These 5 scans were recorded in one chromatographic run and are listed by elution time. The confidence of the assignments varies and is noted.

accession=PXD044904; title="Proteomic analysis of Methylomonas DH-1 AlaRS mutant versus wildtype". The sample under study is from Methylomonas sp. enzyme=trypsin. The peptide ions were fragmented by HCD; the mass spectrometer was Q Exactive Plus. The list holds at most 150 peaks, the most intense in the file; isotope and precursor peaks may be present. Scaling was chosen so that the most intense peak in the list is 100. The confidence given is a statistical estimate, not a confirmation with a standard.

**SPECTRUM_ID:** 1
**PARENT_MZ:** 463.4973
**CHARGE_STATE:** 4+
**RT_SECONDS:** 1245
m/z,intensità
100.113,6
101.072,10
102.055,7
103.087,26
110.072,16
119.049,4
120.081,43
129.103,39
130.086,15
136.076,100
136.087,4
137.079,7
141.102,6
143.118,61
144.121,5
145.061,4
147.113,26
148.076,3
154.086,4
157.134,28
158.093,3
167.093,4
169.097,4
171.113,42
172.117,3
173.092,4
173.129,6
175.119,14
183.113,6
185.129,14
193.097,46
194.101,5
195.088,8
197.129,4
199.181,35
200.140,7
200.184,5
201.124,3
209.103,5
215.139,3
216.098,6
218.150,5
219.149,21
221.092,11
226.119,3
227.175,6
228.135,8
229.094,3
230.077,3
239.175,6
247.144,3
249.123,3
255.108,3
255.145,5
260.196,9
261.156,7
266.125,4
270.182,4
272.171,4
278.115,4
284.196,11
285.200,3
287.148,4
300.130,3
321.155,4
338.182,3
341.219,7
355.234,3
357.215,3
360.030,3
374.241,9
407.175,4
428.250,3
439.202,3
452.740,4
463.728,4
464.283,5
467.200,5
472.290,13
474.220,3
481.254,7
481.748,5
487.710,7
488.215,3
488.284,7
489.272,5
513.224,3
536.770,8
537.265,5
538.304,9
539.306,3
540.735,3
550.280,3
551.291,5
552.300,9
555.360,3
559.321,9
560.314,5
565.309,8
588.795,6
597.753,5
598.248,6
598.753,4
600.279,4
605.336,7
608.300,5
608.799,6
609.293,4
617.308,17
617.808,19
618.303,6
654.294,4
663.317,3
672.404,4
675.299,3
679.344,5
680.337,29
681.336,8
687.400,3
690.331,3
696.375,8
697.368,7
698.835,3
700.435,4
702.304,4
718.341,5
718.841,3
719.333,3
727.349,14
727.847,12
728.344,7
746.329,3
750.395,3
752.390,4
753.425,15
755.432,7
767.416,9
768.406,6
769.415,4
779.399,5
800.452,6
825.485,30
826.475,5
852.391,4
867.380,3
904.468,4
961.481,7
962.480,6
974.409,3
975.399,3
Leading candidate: VAIIGYGSQGHAHANNLK picked at isotope +1, almost certain, 99%
Backbone bonds with an ion: 15 of 17
Measured neutral mass: 1849.960 Da (M+1 peak)
Assignments:
imm(Q) 101.072
imm(H) 110.072
y1-H2O 129.103
y1-NH3 130.086
imm(Y) 136.076
imm(Y) isotope 137.079
a2 143.118
a2 isotope 144.121
y1 147.113
b2 171.113
b2 isotope 172.117
y2 260.196
int GHA 266.125
int GYG 278.115
b3 284.196
b3 isotope 285.200
int ANN 300.130
int AIIG 355.234
y3-NH3 357.215
y3 374.241
y8++ 452.740
y9++ 481.254
y4 488.284
y10-NH3++ 536.770
y5 559.321
y11++ 588.795
y12-H2O++ 608.300
y12-NH3++ 608.799
y12++ 617.308
y12++ isotope 617.808
y6-NH3 679.344
y13-NH3++ 690.331
y6 696.375
y13++ 698.835
y14-H2O++ 718.341
y14-H2O++ isotope 718.841
y14++ 727.349
y14++ isotope 727.847
y14++ 2nd isotope 728.344
y7-NH3 750.395
y7 767.416
y8 904.468

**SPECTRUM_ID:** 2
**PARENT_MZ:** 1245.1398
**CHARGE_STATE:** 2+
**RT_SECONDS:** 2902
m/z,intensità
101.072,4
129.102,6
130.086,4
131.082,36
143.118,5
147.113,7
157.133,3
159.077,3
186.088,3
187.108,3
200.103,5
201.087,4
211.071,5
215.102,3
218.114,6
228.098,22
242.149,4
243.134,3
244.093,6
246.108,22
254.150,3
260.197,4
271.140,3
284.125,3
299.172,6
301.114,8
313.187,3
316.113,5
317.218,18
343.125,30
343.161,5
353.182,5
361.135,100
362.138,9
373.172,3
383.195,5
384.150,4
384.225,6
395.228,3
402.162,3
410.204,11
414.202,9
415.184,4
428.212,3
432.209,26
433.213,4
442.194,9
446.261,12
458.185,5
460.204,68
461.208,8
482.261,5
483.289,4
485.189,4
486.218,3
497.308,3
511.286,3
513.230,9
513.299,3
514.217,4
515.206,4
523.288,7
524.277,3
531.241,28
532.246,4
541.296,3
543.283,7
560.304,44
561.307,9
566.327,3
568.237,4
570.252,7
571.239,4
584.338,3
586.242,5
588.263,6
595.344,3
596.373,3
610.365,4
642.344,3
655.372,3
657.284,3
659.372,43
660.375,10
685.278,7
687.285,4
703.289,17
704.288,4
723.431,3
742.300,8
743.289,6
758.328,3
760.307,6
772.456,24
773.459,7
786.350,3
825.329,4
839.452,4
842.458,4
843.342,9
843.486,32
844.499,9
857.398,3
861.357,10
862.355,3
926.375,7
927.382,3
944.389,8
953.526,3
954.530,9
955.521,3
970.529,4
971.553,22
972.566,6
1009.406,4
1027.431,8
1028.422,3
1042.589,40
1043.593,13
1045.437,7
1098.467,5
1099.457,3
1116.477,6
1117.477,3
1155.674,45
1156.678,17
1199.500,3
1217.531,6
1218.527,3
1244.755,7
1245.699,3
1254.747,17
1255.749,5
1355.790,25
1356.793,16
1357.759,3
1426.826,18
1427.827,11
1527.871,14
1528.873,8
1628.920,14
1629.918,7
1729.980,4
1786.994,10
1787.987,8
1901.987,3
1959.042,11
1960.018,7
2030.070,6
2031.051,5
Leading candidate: (cam)-TSDVAGDGTTTATVLAQAIVNEGLK, about even, 60%
Measured neutral mass: 2488.265 Da
Assignments:
imm(Q) 101.072
y1-H2O 129.102
y1-NH3 130.086
a1 131.082
y1 147.113
b1 159.077
int DV-CO 187.108
int AQ 200.103
int DV 215.102
a2 218.114
b2-H2O 228.098
int NE 244.093
b2 246.108
y2 260.197
int AQA 271.140
int NEG 301.114
int LAQ 313.187
y3 317.218
b3-H2O 343.125
int VNE 343.161
b3 361.135
b3 isotope 362.138
int SDVA 373.172
int LAQA 384.225
a4 432.209
a4 isotope 433.213
b4-H2O 442.194
y4 446.261
b4 460.204
b4 isotope 461.208
b5-H2O 513.230
b5 531.241
b5 isotope 532.246
y5-NH3 543.283
y5 560.304
y5 isotope 561.307
b6-H2O 570.252
b6 588.263
y6-NH3 642.344
y6 659.372
y6 isotope 660.375
b7-H2O 685.278
b7 703.289
b7 isotope 704.288
b8-H2O 742.300
b8 760.307
y7 772.456
y7 isotope 773.459
b9-H2O 843.342
y8 843.486
b9 861.357
b9 isotope 862.355
b10-H2O 944.389
y9-NH3 954.530
y9 971.553
y10 1042.589
y10 isotope 1043.593
b11-H2O 1045.437
b12-H2O 1116.477
b12-H2O isotope 1117.477
y11 1155.674
y11 isotope 1156.678
b13-H2O 1217.531
b13-H2O isotope 1218.527
y12 1254.747
y12 isotope 1255.749
y13 1355.790
y13 isotope 1356.793
y14 1426.826
y14 isotope 1427.827
y15 1527.871
y15 isotope 1528.873
y16 1628.920
y16 isotope 1629.918
y17 1729.980
y18 1786.994
y18 isotope 1787.987
y20 1959.042
y21 2030.070

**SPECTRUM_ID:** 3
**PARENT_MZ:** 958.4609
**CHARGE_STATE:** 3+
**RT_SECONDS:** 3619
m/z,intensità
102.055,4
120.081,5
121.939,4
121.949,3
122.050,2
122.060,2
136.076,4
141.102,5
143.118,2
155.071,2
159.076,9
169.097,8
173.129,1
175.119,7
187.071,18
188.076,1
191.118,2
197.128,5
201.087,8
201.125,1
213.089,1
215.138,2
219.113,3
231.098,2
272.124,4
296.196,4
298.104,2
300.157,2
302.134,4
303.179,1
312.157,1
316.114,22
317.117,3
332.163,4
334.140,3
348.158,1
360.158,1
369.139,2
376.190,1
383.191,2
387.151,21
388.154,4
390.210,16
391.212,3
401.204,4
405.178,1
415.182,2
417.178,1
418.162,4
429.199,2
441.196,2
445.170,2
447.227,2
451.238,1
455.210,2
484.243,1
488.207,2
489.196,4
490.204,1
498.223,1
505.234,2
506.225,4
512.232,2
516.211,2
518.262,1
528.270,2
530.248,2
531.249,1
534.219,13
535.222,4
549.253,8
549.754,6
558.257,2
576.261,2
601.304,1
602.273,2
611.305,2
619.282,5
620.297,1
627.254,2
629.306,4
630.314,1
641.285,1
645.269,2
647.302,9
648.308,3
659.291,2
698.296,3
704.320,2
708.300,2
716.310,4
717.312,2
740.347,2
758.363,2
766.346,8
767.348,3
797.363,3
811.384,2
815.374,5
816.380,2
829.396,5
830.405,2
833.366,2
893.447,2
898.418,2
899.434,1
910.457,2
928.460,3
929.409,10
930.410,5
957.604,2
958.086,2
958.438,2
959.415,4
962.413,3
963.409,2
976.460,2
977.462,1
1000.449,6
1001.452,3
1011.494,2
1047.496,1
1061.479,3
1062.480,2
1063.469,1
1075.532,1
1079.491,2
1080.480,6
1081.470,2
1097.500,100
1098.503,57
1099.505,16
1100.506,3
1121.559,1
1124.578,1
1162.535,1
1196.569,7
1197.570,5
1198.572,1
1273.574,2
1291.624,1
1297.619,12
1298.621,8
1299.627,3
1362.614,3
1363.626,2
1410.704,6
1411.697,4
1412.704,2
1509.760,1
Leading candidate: DAEAFLGEEVTEAVITVPAYFNDSQR picked at isotope +2, almost certain, 99%
Backbone bonds with an ion: 23 of 25
Measured neutral mass: 2872.361 Da (M+2 peak)
Assignments:
imm(E) 102.055
imm(F) 120.081
imm(Y) 136.076
int PA-CO 141.102
a2 159.076
int PA 169.097
int VT-CO 173.129
y1 175.119
b2 187.071
b2 isotope 188.076
int AF-CO 191.118
int VP 197.128
int AE 201.087
int VT 201.125
int TE-H2O 213.089
int IT 215.138
int AF 219.113
int TE 231.098
int AEA 272.124
b3-H2O 298.104
int LGE 300.157
int TEA 302.134
y2 303.179
b3 316.114
b3 isotope 317.117
int PAY 332.163
int EAF 348.158
b4-H2O 369.139
b4 387.151
b4 isotope 388.154
y3 390.210
y3 isotope 391.212
int VTEA 401.204
int GEEV 415.182
int LGEE 429.199
int NDSQ 445.170
int FLGE 447.227
y4-NH3 488.207
y4 505.234
a5 506.225
b5-H2O 516.211
b5 534.219
b5 isotope 535.222
y9++ 549.253
y9++ isotope 549.754
y5 619.282
b6 647.302
b6 isotope 648.308
b7 704.320
int PAYFND 708.300
y6 766.346
y6 isotope 767.348
b8 833.366
y7 929.409
y7 isotope 930.410
b9 962.413
b9 isotope 963.409
y8 1000.449
y8 isotope 1001.452
y18-NH3++ 1011.494
b10 1061.479
b10 isotope 1062.480
y19-H2O++ 1075.532
y9-H2O 1079.491
y9-NH3 1080.480
y9 1097.500
y9 isotope 1098.503
y9 2nd isotope 1099.505
y9 3rd isotope 1100.506
b11 1162.535
y10 1196.569
y10 isotope 1197.570
y10 2nd isotope 1198.572
y11 1297.619
y11 isotope 1298.621
y11 2nd isotope 1299.627
b13 1362.614
b13 isotope 1363.626
y12 1410.704
y12 isotope 1411.697
y12 2nd isotope 1412.704
y13 1509.760

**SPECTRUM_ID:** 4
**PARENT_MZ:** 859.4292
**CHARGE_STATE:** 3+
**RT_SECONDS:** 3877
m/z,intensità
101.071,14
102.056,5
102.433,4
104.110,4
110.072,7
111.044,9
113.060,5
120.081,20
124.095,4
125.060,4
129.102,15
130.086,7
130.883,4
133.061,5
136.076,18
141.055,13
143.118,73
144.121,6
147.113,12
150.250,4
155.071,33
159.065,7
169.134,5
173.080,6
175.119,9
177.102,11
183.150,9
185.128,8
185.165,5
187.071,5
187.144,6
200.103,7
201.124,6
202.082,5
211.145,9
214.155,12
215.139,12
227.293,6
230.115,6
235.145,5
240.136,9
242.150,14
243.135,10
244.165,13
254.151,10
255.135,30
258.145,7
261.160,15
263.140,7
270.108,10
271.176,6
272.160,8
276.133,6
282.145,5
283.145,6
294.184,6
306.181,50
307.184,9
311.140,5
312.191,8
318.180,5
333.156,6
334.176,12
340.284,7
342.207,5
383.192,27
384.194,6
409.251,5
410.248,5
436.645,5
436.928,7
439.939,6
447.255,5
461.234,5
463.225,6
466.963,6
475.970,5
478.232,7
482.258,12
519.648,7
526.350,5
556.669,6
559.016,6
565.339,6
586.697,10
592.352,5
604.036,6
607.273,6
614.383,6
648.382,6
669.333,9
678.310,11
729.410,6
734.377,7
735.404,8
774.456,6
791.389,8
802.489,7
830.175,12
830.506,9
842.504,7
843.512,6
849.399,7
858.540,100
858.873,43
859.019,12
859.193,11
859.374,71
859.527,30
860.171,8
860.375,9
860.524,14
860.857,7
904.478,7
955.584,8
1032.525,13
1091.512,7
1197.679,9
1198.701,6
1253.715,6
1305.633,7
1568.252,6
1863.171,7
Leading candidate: AIAQVGTISAN(deam)SDESVGAIIAEAMEK, more likely than not, 75% / AIAQ(deam)VGTISANSDESVGAIIAEAMEK, less likely, 15%
Measured neutral mass: 2575.266 Da
Assignments for the first candidate:
imm(Q) 101.071
imm(E) 102.056
y1-H2O 129.102
y1-NH3 130.086
y1 147.113
b2 185.128
y2-H2O 258.145
y4 478.232
y5 607.273
y6 678.310
y7 791.389
y8 904.478
y10 1032.525

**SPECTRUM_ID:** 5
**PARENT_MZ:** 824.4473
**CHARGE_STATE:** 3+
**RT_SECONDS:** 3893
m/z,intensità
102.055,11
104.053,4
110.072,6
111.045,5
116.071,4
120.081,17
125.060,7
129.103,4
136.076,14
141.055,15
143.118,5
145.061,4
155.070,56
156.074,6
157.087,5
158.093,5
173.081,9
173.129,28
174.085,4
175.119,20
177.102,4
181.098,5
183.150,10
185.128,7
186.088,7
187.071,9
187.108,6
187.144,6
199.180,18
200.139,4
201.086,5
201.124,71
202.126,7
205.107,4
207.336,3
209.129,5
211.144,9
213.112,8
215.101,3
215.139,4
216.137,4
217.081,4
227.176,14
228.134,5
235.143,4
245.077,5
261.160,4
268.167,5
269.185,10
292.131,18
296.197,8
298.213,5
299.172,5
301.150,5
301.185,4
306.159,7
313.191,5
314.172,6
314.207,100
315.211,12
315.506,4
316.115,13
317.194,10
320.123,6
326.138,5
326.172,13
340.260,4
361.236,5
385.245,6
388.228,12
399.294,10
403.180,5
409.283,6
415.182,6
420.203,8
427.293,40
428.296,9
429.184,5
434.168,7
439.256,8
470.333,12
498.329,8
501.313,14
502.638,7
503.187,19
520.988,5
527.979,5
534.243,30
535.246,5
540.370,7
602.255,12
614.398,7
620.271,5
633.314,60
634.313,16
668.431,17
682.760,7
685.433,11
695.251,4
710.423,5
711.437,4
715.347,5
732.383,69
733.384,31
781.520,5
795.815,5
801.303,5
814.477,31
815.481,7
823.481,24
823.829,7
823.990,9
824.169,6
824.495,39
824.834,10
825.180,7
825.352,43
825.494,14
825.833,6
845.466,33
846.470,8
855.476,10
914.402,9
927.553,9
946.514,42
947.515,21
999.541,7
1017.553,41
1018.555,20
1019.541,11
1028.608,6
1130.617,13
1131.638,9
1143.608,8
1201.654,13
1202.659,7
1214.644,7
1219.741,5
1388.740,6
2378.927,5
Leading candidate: SLLIIAEDVEGEALATLVVNNMR picked at isotope +1, almost certain, 99%
Backbone bonds with an ion: 14 of 22
Measured neutral mass: 2470.320 Da (M+1 peak)
Assignments:
imm(E) 102.055
imm(M) 104.053
y1-NH3 158.093
a2 173.129
y1 175.119
int IA 185.128
int EG 187.071
int DV-CO 187.108
int TL-CO 187.144
int LL-CO 199.180
int AE 201.086
b2 201.124
b2 isotope 202.126
int DV 215.101
int TL 215.139
int ED-CO 217.081
int LL 227.176
int ED 245.077
b3-H2O 296.197
int IIA 298.213
y2 306.159
int IAE 314.172
b3 314.207
b3 isotope 315.211
int AED 316.115
int LLI 340.260
int ATLV 385.245
a4 399.294
y3-NH3 403.180
b4-H2O 409.283
int AEDV 415.182
y3 420.203
b4 427.293
b4 isotope 428.296
y4 534.243
y4 isotope 535.246
b5 540.370
y5 633.314
y5 isotope 634.313
y6-NH3 715.347
y6 732.383
y6 isotope 733.384
y7 845.466
y7 isotope 846.470
b8 855.476
y8 946.514
y8 isotope 947.515
y9-H2O 999.541
y9 1017.553
y9 isotope 1018.555